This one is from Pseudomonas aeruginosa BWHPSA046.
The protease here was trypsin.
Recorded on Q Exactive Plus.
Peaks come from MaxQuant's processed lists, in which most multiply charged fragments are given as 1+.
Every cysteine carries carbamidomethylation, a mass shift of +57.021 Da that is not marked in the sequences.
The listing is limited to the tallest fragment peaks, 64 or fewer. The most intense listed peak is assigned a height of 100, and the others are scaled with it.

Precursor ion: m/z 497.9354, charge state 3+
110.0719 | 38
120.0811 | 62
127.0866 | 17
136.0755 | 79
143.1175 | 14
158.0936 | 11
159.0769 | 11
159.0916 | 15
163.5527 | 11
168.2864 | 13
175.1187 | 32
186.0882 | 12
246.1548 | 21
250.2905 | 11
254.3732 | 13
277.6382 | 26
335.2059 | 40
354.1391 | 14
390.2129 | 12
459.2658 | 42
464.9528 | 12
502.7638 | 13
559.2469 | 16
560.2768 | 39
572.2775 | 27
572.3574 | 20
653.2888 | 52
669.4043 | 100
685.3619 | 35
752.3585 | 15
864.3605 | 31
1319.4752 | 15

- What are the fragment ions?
  175.1187 -> y1+, 459.2658 -> y4+, 572.3574 -> y5+, 669.4043 -> y6+, 335.2059 -> y6++, 354.1391 -> b3+, 653.2888 -> b6+, 752.3585 -> b7+, 158.0936 -> y1-NH3+, 186.0882 -> internal-GQ, 110.0719 -> H immonium

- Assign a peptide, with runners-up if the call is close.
  TDHLGEVAPLGQVR [99%]

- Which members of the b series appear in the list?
  b3, b6 and b7.

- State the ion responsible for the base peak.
  You are looking at y6+ at m/z 669.4043, which corresponds to the last 6 residues (PLGQVR), charge 1+.

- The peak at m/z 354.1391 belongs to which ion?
  Ion: b3+. m/z: 354.1391. Corresponds to the first 3 residues (TDH), charge 1+.